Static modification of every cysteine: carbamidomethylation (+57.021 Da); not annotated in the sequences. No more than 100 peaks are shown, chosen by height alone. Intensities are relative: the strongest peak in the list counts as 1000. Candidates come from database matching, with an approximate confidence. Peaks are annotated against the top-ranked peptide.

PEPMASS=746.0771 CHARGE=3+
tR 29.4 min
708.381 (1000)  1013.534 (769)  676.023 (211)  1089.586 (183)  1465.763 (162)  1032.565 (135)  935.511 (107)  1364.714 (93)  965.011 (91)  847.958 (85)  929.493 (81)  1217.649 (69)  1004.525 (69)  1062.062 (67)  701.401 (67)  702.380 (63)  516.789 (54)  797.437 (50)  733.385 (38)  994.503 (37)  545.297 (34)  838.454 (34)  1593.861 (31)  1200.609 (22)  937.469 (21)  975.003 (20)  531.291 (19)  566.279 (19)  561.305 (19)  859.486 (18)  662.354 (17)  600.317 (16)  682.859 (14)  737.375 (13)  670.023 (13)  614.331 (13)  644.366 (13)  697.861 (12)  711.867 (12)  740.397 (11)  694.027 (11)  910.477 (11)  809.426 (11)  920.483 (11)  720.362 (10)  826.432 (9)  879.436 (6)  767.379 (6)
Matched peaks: 531.291 -> y4, 701.401 -> y6 +GI, 838.454 -> y7 +H, 935.511 -> y8 +P, 1032.565 -> y9 +P, 516.789 -> y9++, 1089.586 -> y10 +G, 545.297 -> y10++, 1217.649 -> y11 +Q, 1364.714 -> y12 +F, 682.859 -> y12++, 1465.763 -> y13 +T, 733.385 -> y13++, 1593.861 -> y14 +K, 797.437 -> y14++, 847.958 -> y15++ +T, 929.493 -> y16++ +Y, 965.011 -> y17++ +A, 1013.534 -> y18++ +P, 676.023 -> y18+++, 1062.062 -> y19++ +P, 708.381 -> y19+++, 1200.609 -> y11-NH3, 600.317 -> y11-H2O++, 920.483 -> y16-H2O++, 1004.525 -> y18-H2O++, 740.397 -> p-NH3+++, 561.305 -> PAYTK internal, 662.354 -> PAYTKT internal
Matches:
* IPPAYTKTFQGPPHGIQVER (0.90)
PTMs: none | Chemical formula: C103H158N28O28 | Precursor mass error: +13.2 ppm | Cleavages seen: 15 of 19 | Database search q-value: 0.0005

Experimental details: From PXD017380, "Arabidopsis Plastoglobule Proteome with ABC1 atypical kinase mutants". The sample was sourced from Arabidopsis thaliana. Sample conditions: strain: Col-0; time: 2.5 weeks growth; medium: soil, 16 hour photoperiod. The proteins were cleaved with trypsin. Instrument of acquisition: Q Exactive.